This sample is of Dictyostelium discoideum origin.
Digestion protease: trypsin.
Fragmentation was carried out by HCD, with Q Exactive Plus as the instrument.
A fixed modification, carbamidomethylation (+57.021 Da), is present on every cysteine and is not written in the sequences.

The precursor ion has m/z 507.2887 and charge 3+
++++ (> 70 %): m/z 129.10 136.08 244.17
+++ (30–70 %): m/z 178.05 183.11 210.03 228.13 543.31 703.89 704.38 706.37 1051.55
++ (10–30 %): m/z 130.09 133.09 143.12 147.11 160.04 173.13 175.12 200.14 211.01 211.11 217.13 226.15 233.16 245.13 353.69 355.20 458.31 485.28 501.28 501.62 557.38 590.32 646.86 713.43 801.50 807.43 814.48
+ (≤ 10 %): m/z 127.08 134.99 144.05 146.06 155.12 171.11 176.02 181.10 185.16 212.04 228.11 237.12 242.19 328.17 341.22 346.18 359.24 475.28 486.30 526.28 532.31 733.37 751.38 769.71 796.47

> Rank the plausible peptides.
* LNIKPFTYGLEPK (0.99)

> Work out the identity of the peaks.
129.10 -> y1-H2O, 130.09 -> y1-NH3, 136.08 -> immonium Y, 143.12 -> int GL-CO, 147.11 -> y1, 171.11 -> int GL, 200.14 -> a2, 211.11 -> b2-NH3, 217.13 -> int PF-CO, 226.15 -> b4-H2O^2, 228.13 -> b2, 242.19 -> int IK, 244.17 -> y2, 245.13 -> int PF, 328.17 -> int PFT-H2O, 341.22 -> b3, 346.18 -> int PFT, 353.69 -> y6^2, 355.20 -> y3-H2O, 486.30 -> y4, 501.28 -> p-H2O^3, 501.62 -> p-NH3^3, 526.28 -> y9^2, 543.31 -> y5, 590.32 -> y10^2, 646.86 -> y11^2, 703.89 -> y12^2, 706.37 -> y6, 713.43 -> b6, 796.47 -> b7-H2O, 807.43 -> y7, 814.48 -> b7, 1051.55 -> y9

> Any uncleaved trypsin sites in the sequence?
No missed cleavages.

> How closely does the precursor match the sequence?
Taking 507.2888 as the calculated m/z, the error equals -0.2 ppm.

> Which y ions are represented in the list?
y1, y2, y4, y5, y6, y7, y9, y10, y11 and y12.